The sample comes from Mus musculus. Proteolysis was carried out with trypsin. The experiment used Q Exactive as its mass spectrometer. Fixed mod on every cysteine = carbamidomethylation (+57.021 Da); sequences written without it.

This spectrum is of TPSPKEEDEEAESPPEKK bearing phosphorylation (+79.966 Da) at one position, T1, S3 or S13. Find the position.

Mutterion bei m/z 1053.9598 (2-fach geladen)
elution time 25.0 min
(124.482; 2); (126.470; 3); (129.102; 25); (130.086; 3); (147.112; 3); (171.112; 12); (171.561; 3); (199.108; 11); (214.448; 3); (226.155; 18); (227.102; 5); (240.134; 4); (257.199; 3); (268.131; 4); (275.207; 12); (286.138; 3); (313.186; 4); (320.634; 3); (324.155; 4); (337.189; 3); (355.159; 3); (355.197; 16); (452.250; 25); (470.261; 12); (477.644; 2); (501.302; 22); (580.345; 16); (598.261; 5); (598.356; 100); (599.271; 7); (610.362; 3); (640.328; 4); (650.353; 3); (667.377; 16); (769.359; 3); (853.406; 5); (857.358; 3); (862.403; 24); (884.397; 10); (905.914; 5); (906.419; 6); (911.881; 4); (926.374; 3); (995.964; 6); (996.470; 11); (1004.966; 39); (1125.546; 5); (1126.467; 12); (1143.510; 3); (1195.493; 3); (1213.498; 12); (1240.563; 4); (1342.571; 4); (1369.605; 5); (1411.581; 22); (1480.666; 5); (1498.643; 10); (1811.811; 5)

The evidence from b6 at 640.328, b8 at 884.397 and b12 at 1342.571 fits S13 and not S3. The evidence from b2 at 199.108, b6 at 640.328 and b8 at 884.397 fits S13 and not T1. TPSPKEEDEEAES[Phospho]PPEKK, modified at S13.

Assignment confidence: confident, 99%
Identified fragments:
m/z 129.102: y1-H2O
m/z 130.086: y1-NH3
m/z 147.112: y1
m/z 171.112: a2
m/z 199.108: b2
m/z 226.155: int PK
m/z 227.102: int PE
m/z 257.199: y2-H2O
m/z 268.131: b3-H2O
m/z 275.207: y2
m/z 286.138: b3
m/z 313.186: int SPK
m/z 324.155: int PPE
m/z 337.189: int PKE-H2O
m/z 355.197: int PKE
m/z 452.250: int PPEK
m/z 501.302: y4
m/z 580.345: y5-H2O
m/z 598.261: b11-H2O^2+
m/z 598.356: y5
m/z 640.328: b6
m/z 667.377: y6-H3PO4
m/z 862.403: y15-H3PO4^2+
m/z 884.397: b8
m/z 905.914: y16-H3PO4^2+
m/z 906.419: y16-H3PO4^2+ M+1
m/z 1004.966: parent-H3PO4^2+
m/z 1125.546: y10-H3PO4
m/z 1240.563: y11-H3PO4
m/z 1342.571: b12
m/z 1369.605: y12-H3PO4
m/z 1411.581: b13-H3PO4
m/z 1498.643: y13-H3PO4